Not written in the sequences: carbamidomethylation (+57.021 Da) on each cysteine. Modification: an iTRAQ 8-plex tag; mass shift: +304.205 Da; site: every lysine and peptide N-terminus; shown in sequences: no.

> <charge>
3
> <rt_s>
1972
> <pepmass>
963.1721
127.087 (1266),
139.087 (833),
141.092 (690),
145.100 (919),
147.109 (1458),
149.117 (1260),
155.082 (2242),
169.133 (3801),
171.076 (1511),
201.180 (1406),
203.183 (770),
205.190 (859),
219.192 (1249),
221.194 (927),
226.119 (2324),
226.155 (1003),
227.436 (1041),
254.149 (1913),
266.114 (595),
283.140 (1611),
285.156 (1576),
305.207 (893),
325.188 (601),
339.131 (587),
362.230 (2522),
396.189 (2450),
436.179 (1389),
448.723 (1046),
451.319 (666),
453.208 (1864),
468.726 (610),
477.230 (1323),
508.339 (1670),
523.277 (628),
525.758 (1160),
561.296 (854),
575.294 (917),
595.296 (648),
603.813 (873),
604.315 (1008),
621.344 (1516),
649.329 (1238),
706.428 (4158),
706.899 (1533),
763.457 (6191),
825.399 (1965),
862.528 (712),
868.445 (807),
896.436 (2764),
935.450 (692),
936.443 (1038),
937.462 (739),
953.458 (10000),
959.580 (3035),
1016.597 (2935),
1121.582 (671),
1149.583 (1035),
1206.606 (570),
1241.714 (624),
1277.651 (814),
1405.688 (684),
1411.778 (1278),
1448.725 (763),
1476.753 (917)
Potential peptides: {"GYP[+15.9949]GNAGP[+15.9949]VGAAGAP[+15.9949]GPQGPVGPTGK": "65%"}
Precursor neutral mass: 2886.494 Da
Peak labels: 254.15 [internal GPV]; 283.14 [internal GPQ]; 362.23 [b1]; 396.19 [internal P[+15.9949]GPQ]; 451.32 [y1]; 453.21 [internal P[+15.9949]GPQG]; 508.34 [y2]; 706.43 [y4]; 763.46 [y5]; 862.53 [y6]; 937.46 [b7]; 959.58 [y7]; 1016.60 [y8]; 1121.58 [a9]; 1149.58 [b9]; 1206.61 [b10]; 1241.71 [y10]; 1277.65 [b11]; 1405.69 [b13]; 1411.78 [y12]; 1476.75 [b14]

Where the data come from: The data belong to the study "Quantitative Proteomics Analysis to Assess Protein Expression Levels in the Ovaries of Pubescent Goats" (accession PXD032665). Sample: Capra hircus. The protease here was trypsin. Mass spectrometer: Q Exactive HF.